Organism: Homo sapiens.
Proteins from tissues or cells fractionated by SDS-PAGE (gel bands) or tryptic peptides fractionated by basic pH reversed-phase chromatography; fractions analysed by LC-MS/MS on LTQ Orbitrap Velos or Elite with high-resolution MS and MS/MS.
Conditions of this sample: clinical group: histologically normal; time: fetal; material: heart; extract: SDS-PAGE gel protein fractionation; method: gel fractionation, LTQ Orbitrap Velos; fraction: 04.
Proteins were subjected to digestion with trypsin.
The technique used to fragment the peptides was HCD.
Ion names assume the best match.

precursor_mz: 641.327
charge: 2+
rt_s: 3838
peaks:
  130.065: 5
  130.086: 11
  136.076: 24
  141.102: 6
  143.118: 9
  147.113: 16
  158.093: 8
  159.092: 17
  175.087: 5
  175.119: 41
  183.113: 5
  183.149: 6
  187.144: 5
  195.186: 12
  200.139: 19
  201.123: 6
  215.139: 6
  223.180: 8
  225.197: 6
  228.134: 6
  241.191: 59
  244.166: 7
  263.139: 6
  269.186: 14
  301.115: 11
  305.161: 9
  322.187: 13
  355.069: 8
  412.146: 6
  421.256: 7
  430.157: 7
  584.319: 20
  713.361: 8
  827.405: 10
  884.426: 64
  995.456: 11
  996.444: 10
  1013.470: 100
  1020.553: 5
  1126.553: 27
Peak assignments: 175.119: y1; 322.187: y2; 421.256: y3; 584.319: y4; 713.361: y5; 827.405: y6; 884.426: y7; 1013.470: y8; 1126.553: y9; 269.186: b2; 158.093: y1-17; 305.161: y2-17; 995.456: y8-18; 996.444: y8-17; 241.191: a2; 263.139: internal YV; 301.115: internal EGN; 430.157: internal EGNE; 136.076: imm(Y)
Candidate peptides:
1. [+42.0106]-LLEGNEYVFR	very high, 99%
Molecular formula: C59H88N14O18 | Source protein: Titin (TTN, Q8WZ42) | Position in protein: 24710-24719 | Residues the ladder does not order: none